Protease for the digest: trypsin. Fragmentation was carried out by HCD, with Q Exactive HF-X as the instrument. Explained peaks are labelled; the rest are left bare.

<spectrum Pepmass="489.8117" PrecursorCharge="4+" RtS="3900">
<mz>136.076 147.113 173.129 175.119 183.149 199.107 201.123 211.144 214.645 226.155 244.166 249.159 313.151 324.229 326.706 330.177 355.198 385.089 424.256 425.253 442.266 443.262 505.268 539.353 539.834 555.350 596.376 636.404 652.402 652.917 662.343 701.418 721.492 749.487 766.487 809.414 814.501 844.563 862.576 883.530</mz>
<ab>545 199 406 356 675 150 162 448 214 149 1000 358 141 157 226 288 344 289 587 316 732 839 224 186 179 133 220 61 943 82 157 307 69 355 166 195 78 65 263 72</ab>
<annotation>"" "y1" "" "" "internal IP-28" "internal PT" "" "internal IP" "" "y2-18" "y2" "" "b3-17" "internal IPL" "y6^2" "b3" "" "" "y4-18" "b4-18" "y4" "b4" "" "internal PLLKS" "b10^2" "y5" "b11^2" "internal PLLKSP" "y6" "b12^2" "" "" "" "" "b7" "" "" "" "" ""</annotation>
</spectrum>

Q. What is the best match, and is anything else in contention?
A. SNKIPLLKSPLLPLPTPK
Assignment confidence: 99%
Alternatives: nothing close

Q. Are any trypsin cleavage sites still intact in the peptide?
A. Missed sites: 2, after K3 and K8.

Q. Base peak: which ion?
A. The peak at m/z 244.166 is assigned to y2, which represents the last 2 residues (PK), charge 1+.

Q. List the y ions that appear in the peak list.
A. y1, y2, y4, y5 and y6.